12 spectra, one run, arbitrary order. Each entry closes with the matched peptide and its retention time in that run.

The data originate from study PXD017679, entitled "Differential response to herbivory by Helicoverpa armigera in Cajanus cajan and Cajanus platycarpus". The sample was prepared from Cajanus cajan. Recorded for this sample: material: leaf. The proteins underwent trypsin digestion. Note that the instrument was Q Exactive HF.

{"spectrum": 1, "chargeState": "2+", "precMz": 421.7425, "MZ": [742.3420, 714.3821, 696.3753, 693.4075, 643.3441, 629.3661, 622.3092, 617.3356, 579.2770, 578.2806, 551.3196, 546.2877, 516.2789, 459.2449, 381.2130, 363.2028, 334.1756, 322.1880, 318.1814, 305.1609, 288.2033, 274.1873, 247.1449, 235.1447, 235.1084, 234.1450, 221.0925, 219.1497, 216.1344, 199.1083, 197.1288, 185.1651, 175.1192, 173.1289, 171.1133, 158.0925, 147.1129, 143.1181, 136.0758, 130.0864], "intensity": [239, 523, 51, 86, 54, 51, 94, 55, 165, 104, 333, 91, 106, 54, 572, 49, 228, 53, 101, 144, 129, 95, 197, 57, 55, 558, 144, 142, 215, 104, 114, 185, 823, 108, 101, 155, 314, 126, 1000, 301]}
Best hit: KYGIFSK (prob. 99%)
Ions assigned:
* 147.1129 = y1
* 234.1450 = y2
* 381.2130 = y3
* 551.3196 = y5
* 714.3821 = y6
* 696.3753 = b6
* 130.0864 = y1-NH3
* 216.1344 = y2-H2O
* 363.2028 = y3-H2O
* 143.1181 = internal GI-CO
* 171.1133 = internal GI
* 221.0925 = internal YG
* 235.1084 = internal FS
* 318.1814 = internal GIF
* 334.1756 = internal YGI
* 136.0758 = imm. Y
Eluted at 40.1 min

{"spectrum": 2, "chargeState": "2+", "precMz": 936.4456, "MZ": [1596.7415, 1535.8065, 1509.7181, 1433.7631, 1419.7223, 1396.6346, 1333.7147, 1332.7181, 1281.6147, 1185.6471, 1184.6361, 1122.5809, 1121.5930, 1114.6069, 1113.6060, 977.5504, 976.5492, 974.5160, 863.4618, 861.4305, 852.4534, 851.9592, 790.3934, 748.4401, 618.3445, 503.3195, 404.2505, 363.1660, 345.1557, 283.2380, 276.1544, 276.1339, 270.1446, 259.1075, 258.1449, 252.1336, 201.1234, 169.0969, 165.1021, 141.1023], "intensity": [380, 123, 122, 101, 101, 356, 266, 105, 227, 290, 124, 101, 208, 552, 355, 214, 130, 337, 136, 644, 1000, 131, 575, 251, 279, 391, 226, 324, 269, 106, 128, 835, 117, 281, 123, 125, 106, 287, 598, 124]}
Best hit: FQSLDC(cam)FLAGDDVKEK (prob. 99%)
Ions assigned:
* 276.1544 = y2
* 404.2505 = y3
* 503.3195 = y4
* 618.3445 = y5
* 790.3934 = y7
* 861.4305 = y8
* 974.5160 = y9
* 1121.5930 = y10
* 1281.6147 = y11
* 1396.6346 = y12
* 1509.7181 = y13
* 276.1339 = b2
* 363.1660 = b3
* 1596.7415 = b14
* 258.1449 = y2-H2O
* 259.1075 = b2-NH3
* 345.1557 = b3-H2O
* 201.1234 = internal SL
Eluted at 76.6 min

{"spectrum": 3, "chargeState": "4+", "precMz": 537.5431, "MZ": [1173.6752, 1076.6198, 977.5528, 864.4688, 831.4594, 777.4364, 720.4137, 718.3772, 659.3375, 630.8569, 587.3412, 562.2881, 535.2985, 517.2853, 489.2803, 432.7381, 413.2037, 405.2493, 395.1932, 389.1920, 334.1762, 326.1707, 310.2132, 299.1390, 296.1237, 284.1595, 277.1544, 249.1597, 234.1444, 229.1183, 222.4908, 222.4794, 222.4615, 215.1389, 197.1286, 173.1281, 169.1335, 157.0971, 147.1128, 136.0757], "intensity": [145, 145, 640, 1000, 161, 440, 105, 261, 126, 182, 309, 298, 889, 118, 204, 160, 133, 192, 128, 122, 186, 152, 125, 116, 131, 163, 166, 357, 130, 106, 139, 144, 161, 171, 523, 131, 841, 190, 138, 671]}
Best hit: LYGVEPVESPVLSGGKPGPHK (prob. 99%)
Ions assigned:
* 147.1128 = y1
* 535.2985 = y5
* 720.4137 = y7
* 777.4364 = y8
* 864.4688 = y9
* 432.7381 = y9(2+)
* 977.5528 = y10
* 489.2803 = y10(2+)
* 1076.6198 = y11
* 1173.6752 = y12
* 587.3412 = y12(2+)
* 630.8569 = y13(2+)
* 277.1544 = b2
* 334.1762 = b3
* 562.2881 = b5
* 659.3375 = b6
* 249.1597 = a2
* 157.0971 = internal GV
* 169.1335 = internal PV-CO
* 197.1286 = internal PV
* 229.1183 = internal VE
* 284.1595 = internal SPV
* 310.2132 = internal PVL
* 326.1707 = internal VEP
* 389.1920 = internal PGPH
* 413.2037 = internal PVES
* 136.0757 = imm. Y
Eluted at 62.5 min

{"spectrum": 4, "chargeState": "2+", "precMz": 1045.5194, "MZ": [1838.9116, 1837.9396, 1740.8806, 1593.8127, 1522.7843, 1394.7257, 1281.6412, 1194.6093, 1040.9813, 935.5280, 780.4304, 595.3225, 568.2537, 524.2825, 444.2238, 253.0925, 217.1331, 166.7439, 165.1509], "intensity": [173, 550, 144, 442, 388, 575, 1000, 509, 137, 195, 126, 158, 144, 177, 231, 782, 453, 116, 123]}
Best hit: DHPFAQLSGSDNIIAFTTR (prob. 99%)
Ions assigned:
* 524.2825 = y4
* 595.3225 = y5
* 935.5280 = y8
* 1194.6093 = y11
* 1281.6412 = y12
* 1394.7257 = y13
* 1522.7843 = y14
* 1593.8127 = y15
* 1740.8806 = y16
* 1837.9396 = y17
* 253.0925 = b2
* 568.2537 = b5
* 444.2238 = internal PFAQ
Eluted at 87.4 min

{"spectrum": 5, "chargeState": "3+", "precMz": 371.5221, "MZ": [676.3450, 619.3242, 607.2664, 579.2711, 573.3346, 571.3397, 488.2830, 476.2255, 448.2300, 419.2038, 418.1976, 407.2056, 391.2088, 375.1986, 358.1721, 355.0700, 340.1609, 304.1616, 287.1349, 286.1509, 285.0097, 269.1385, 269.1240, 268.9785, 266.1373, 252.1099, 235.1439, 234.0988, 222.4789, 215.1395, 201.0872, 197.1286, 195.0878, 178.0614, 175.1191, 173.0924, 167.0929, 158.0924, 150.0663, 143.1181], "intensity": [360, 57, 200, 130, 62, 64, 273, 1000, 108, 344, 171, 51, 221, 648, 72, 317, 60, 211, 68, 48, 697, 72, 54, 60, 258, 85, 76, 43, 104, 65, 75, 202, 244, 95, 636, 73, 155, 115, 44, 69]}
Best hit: EIGHGMLAER (prob. 99%)
Ions assigned:
* 175.1191 = y1
* 304.1616 = y2
* 375.1986 = y3
* 488.2830 = y4
* 619.3242 = y5
* 676.3450 = y6
* 407.2056 = y7(2+)
* 158.0924 = y1-NH3
* 286.1509 = y2-H2O
* 287.1349 = y2-NH3
* 358.1721 = y3-NH3
* 419.2038 = b4-H2O
* 476.2255 = b5-H2O
* 607.2664 = b6-H2O
* 215.1395 = a2
* 167.0929 = internal GH-CO
* 173.0924 = internal AE-CO
* 195.0878 = internal GH
* 201.0872 = internal AE
* 252.1099 = internal GHG
Eluted at 39.1 min

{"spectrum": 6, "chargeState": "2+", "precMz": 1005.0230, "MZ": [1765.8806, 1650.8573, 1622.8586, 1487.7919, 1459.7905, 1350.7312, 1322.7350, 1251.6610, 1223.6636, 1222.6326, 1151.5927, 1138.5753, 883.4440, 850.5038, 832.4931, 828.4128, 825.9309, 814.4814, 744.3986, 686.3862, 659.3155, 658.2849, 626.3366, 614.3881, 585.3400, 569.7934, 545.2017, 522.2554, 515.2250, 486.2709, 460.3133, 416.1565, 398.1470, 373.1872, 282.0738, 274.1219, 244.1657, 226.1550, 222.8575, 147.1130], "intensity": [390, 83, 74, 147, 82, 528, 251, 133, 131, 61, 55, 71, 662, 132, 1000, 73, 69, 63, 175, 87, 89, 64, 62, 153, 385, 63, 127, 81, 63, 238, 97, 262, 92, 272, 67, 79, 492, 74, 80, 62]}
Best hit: LC(cam)AQAAGRPVNIVHYDPK (prob. 99%)
Ions assigned:
* 147.1130 = y1
* 244.1657 = y2
* 522.2554 = y4
* 659.3155 = y5
* 274.1219 = b2
* 828.4128 = b8
* 1138.5753 = b11
* 569.7934 = b11(2+)
* 1251.6610 = b12
* 626.3366 = b12(2+)
* 1350.7312 = b13
* 1487.7919 = b14
* 744.3986 = b14(2+)
* 1650.8573 = b15
* 825.9309 = b15(2+)
* 1765.8806 = b16
* 883.4440 = b16(2+)
* 226.1550 = y2-H2O
* 1223.6636 = a12
* 1322.7350 = a13
* 1459.7905 = a14
* 1622.8586 = a15
* 416.1565 = internal HYD
* 515.2250 = internal VHYD
Eluted at 50.9 min

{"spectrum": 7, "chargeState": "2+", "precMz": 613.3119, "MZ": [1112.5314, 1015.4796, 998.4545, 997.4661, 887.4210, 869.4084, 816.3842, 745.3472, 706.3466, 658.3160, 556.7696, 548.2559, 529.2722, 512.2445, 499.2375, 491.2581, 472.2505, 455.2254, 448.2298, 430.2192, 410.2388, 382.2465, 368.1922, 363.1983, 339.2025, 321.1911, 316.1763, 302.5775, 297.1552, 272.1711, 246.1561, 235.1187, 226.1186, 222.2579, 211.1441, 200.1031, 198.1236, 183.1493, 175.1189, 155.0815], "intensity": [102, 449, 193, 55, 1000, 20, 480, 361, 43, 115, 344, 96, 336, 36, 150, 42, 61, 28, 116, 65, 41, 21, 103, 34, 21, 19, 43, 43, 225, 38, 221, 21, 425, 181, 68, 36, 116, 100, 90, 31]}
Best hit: IPQAASEGPEAR (prob. 99%)
Ions assigned:
* 175.1189 = y1
* 246.1561 = y2
* 472.2505 = y4
* 529.2722 = y5
* 658.3160 = y6
* 745.3472 = y7
* 816.3842 = y8
* 887.4210 = y9
* 1015.4796 = y10
* 1112.5314 = y11
* 556.7696 = y11(2+)
* 211.1441 = b2
* 339.2025 = b3
* 410.2388 = b4
* 455.2254 = y4-NH3
* 512.2445 = y5-NH3
* 869.4084 = y9-H2O
* 997.4661 = y10-H2O
* 998.4545 = y10-NH3
* 499.2375 = y10-H2O(2+)
* 548.2559 = y11-NH3(2+)
* 321.1911 = b3-H2O
* 183.1493 = a2
* 382.2465 = a4
* 155.0815 = internal GP
* 198.1236 = internal PQ-CO
* 200.1031 = internal QA
* 226.1186 = internal PQ
* 297.1552 = internal PQA
* 368.1922 = internal PQAA
Eluted at 31.8 min

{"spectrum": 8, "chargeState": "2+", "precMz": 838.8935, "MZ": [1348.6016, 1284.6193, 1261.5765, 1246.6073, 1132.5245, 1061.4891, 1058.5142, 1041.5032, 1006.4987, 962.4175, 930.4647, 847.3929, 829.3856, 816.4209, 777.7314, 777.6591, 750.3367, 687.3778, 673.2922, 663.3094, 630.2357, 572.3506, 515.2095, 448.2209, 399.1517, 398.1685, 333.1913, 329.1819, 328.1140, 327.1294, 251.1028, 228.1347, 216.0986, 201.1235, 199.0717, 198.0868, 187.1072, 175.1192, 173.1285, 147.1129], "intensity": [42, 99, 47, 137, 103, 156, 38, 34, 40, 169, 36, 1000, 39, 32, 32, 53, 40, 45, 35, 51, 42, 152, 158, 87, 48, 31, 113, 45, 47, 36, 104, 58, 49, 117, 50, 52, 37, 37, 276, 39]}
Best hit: TVQSEAVDPSSQDWK (prob. 99%)
Ions assigned:
* 147.1129 = y1
* 333.1913 = y2
* 448.2209 = y3
* 663.3094 = y5
* 750.3367 = y6
* 847.3929 = y7
* 962.4175 = y8
* 1061.4891 = y9
* 1132.5245 = y10
* 1261.5765 = y11
* 1348.6016 = y12
* 201.1235 = b2
* 329.1819 = b3
* 829.3856 = y7-H2O
* 173.1285 = a2
* 198.0868 = internal QS-H2O
* 216.0986 = internal QS
* 228.1347 = internal VQ
* 515.2095 = internal PSSQD
Eluted at 49.5 min

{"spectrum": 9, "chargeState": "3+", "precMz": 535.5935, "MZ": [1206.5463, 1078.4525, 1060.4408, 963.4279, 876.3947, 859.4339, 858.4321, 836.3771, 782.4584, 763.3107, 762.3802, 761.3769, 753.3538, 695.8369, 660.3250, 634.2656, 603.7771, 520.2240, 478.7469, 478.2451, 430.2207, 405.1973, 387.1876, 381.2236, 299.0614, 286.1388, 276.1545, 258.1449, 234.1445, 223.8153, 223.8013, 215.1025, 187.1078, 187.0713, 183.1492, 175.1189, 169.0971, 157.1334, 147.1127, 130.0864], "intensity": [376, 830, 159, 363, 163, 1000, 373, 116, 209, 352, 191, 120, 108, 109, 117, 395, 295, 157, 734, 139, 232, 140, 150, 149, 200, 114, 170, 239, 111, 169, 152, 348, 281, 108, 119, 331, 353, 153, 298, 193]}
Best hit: VDAIKDSLENDEEK (prob. 99%)
Ions assigned:
* 147.1127 = y1
* 276.1545 = y2
* 405.1973 = y3
* 520.2240 = y4
* 634.2656 = y5
* 763.3107 = y6
* 876.3947 = y7
* 963.4279 = y8
* 1078.4525 = y9
* 1206.5463 = y10
* 603.7771 = y10(2+)
* 660.3250 = y11(2+)
* 695.8369 = y12(2+)
* 753.3538 = y13(2+)
* 215.1025 = b2
* 286.1388 = b3
* 130.0864 = y1-NH3
* 387.1876 = y3-H2O
* 1060.4408 = y9-H2O
* 187.1078 = a2
* 258.1449 = a3
* 187.0713 = internal DA
Eluted at 41.5 min

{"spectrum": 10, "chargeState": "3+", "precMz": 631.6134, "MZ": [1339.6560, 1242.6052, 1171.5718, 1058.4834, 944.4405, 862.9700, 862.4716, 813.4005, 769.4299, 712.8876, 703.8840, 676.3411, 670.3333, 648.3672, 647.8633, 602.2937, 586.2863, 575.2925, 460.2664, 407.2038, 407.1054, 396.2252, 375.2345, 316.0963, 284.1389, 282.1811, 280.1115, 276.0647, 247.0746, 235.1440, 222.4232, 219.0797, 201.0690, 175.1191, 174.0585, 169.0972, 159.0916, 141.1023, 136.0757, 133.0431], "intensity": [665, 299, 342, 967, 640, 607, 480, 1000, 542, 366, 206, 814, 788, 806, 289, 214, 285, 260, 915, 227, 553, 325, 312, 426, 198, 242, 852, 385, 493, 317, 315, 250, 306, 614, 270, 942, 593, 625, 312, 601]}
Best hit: MDC(cam)FPALNMHTDWVR (prob. 99%)
Ions assigned:
* 175.1191 = y1
* 460.2664 = y3
* 575.2925 = y4
* 676.3411 = y5
* 813.4005 = y6
* 407.2038 = y6(2+)
* 944.4405 = y7
* 1058.4834 = y8
* 1171.5718 = y9
* 586.2863 = y9(2+)
* 1242.6052 = y10
* 1339.6560 = y11
* 670.3333 = y11(2+)
* 247.0746 = b2
* 407.1054 = b3
* 219.0797 = a2
* 141.1023 = internal PA-CO
* 169.0972 = internal PA
* 276.0647 = internal DC(cam)
* 282.1811 = internal PAL
* 396.2252 = internal PALN
* 133.0431 = imm. C(cam)
* 159.0916 = imm. W
Eluted at 86.9 min

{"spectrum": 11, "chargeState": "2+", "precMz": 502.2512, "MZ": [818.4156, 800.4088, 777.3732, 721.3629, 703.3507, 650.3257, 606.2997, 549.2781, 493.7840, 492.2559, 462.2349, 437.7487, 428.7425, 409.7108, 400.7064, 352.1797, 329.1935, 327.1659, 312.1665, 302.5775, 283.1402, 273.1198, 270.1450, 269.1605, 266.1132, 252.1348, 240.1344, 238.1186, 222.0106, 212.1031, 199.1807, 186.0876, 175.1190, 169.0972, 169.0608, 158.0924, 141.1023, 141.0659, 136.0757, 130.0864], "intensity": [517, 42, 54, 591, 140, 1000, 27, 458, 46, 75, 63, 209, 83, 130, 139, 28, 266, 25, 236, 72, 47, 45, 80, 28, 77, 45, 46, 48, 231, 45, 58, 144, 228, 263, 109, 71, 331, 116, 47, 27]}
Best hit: ANPATGYPGR (prob. 99%)
Ions assigned:
* 175.1190 = y1
* 329.1935 = y3
* 492.2559 = y4
* 549.2781 = y5
* 650.3257 = y6
* 721.3629 = y7
* 818.4156 = y8
* 409.7108 = y8(2+)
* 186.0876 = b2
* 283.1402 = b3
* 312.1665 = y3-NH3
* 703.3507 = y7-H2O
* 352.1797 = y7-H2O(2+)
* 800.4088 = y8-H2O
* 400.7064 = y8-H2O(2+)
* 169.0608 = b2-NH3
* 266.1132 = b3-NH3
* 158.0924 = a2
* 141.1023 = internal PA-CO
* 169.0972 = internal PA
* 212.1031 = internal NP
* 252.1348 = internal PAT-H2O
* 270.1450 = internal PAT
* 327.1659 = internal PATG
* 136.0757 = imm. Y
Eluted at 27.4 min

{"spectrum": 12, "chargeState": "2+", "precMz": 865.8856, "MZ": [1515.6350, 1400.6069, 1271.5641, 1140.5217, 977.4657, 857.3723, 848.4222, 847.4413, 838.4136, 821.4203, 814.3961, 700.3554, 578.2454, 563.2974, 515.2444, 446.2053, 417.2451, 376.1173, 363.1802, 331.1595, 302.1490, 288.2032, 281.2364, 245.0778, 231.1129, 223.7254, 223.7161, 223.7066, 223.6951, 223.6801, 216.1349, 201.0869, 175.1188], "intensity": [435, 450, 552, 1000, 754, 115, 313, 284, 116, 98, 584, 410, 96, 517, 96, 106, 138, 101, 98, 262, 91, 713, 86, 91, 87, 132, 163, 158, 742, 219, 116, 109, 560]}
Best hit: SKDEMYYNHSLGMR (prob. 99%)
Ions assigned:
* 175.1188 = y1
* 363.1802 = y3
* 563.2974 = y5
* 700.3554 = y6
* 814.3961 = y7
* 977.4657 = y8
* 1140.5217 = y9
* 1271.5641 = y10
* 1400.6069 = y11
* 1515.6350 = y12
* 216.1349 = b2
* 331.1595 = b3
* 857.3723 = precursor-NH3(2+)
* 245.0778 = internal DE
* 376.1173 = internal DEM
Eluted at 42.7 min